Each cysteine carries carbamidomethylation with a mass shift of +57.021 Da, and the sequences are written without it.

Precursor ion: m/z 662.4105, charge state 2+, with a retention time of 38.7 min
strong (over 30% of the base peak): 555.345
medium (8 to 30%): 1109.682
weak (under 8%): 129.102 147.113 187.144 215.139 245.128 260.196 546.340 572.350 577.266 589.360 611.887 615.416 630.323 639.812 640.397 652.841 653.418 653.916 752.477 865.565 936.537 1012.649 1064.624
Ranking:
1) TLPFLHNIKIK (prob. 99%)
Modifications: none
Mass error: -0.8 ppm
Matched intensity: 84%
Bonds covered: 8 of 10
Neutral mass: 1322.806 Da
Residues the ladder does not order: P3-F4, N7-I8
Fragment matches:
- 129.102: y1-H2O
- 147.113: y1
- 187.144: a2
- 215.139: b2
- 245.128: PF internal
- 260.196: y2
- 555.345: y9^2
- 572.350: b5
- 589.360: b10^2
- 611.887: y10^2
- 615.416: y5
- 752.477: y6
- 865.565: y7
- 936.537: b8
- 1064.624: b9
- 1109.682: y9

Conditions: The sample: run type: standard. Acquired with HCD fragmentation. Origin: chemical peptide synthesis.